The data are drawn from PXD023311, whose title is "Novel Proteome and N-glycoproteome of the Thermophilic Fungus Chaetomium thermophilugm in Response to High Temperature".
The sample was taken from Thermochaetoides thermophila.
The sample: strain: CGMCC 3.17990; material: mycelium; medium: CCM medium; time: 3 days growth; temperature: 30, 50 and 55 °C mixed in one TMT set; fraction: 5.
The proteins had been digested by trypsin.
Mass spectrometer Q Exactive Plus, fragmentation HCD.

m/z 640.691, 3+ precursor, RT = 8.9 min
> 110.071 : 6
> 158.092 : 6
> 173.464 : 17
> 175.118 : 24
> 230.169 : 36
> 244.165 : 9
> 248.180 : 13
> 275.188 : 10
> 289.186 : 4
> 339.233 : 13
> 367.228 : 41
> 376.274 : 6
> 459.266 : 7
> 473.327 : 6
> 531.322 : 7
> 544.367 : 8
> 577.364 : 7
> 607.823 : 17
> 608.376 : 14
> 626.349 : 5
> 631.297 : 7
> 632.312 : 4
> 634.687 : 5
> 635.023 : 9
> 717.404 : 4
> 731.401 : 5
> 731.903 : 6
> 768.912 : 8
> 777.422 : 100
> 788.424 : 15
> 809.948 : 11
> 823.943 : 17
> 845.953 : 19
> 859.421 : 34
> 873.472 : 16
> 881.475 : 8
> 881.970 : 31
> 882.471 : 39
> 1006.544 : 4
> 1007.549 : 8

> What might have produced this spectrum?
[TMT6plex]-HPILNTRPSSENAVR
Conf.: very strong, 99%

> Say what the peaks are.
Imm-H 110.071 | y_1-NH3 158.092 | y_1 175.118 | tag ion 230.169 | b_3++ 289.186 | a_1 339.233 | b_1 367.228 | y_4 459.266 | b_7++ 531.322 | b_3 577.364 | p-H2O+++ 634.687 | p-H2O+++ 13C 635.023 | b_11++ 731.401 | b_11++ 13C 731.903 | y_14-NH3++ 768.912 | y_14++ 777.422 | b_12++ 788.424 | b_13++ 823.943 | y_8 859.421 | b_14++ 873.472